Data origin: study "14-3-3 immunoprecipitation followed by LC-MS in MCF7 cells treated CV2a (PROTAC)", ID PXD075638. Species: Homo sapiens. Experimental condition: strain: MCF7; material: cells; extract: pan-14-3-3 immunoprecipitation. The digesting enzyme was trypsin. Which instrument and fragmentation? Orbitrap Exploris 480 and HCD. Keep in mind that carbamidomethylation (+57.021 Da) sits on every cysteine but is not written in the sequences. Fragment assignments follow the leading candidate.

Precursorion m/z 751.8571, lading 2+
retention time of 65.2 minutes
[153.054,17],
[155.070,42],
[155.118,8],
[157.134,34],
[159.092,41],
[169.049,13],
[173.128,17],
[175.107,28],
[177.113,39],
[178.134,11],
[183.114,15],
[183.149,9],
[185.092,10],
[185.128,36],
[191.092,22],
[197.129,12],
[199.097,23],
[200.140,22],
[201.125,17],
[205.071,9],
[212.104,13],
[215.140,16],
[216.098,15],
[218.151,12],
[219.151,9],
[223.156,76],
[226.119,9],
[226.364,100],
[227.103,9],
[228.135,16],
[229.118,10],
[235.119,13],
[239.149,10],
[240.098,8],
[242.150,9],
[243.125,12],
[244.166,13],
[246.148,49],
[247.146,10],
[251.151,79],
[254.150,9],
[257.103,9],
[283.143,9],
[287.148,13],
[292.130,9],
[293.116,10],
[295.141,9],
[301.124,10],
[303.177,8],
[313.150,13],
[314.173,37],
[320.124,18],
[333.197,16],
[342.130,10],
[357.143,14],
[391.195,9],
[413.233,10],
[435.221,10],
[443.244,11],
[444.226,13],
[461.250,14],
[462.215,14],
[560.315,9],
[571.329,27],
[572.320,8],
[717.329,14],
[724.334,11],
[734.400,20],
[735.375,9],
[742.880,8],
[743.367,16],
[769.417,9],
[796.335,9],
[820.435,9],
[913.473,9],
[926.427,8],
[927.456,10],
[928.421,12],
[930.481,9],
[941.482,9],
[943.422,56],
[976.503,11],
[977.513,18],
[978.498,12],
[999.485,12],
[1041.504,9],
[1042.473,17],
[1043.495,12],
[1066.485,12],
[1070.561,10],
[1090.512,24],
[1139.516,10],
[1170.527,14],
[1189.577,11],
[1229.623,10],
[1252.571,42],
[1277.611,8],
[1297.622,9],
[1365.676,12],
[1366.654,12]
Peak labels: 333.197 = y2 +WK, 461.250 = y3 +Q, 560.315 = y4 +V, 1066.485 = y8, 1252.571 = y9 +W, 251.151 = b2 +HL, 796.335 = b6, 1042.473 = b8 +FV, 1170.527 = b9 +Q, 443.244 = y3-H2O, 444.226 = y3-NH3, 223.156 = a2, 159.092 = immonium W
Leading candidate: HLWDEDFVQWK [99%]
Mods: none; Chemical formula: C72H95N17O19; Calculated monoisotopic mass: 1501.6990 Da; Precursor error: +0.4 ppm; Bond coverage: 6 of 10; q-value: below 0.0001; Protein match: StAR-related lipid transfer protein 13 (STARD13, Q9Y3M8); Residues: 975-985; Protein's organism: Homo sapiens; Observed mass: 1501.700 Da; Residues whose order the peaks leave open: H1-L2, D4-D6, W10-K11